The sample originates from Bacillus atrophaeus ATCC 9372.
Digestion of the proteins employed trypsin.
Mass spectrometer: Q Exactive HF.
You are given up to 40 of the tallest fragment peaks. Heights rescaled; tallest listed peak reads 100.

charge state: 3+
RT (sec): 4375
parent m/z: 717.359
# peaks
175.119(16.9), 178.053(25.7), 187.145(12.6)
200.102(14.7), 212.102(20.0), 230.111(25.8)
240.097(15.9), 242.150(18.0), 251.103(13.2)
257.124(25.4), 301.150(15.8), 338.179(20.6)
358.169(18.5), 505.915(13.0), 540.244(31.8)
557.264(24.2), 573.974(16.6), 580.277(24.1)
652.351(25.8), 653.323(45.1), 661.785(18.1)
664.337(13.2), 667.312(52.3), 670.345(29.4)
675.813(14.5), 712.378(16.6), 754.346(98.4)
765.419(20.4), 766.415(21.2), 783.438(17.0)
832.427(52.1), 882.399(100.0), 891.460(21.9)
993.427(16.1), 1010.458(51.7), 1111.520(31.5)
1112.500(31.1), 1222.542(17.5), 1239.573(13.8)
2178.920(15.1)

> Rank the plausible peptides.
QTAQQLIQQTQQSSNQYR, probability 0.99

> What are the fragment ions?
175.119 [y1] | 200.102 [int(AQ)] | 212.102 [b2-H2O] | 230.111 [b2] | 242.150 [int(QL)] | 257.124 [int(QQ)] | 301.150 [b3] | 338.179 [y2] | 358.169 [int(QQT)] | 540.244 [b5-NH3] | 557.264 [b5] | 580.277 [y4] | 652.351 [b6-H2O] | 653.323 [b6-NH3] | 667.312 [y5] | 670.345 [b6] | 675.813 [y11-NH3^2+] | 754.346 [y6] | 765.419 [b7-H2O] | 766.415 [b7-NH3] | 783.438 [b7] | 882.399 [y7] | 993.427 [y8-NH3] | 1010.458 [y8] | 1111.520 [y9] | 1222.542 [y10-NH3] | 1239.573 [y10]

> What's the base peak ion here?
The identity of the m/z 882.399 peak is y7: the last 7 residues (QSSNQYR), charge 1+.

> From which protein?
AMP-dependent synthetase and ligase (BATR1942_17805, A0ABM5M2V0), residues 16 to 33.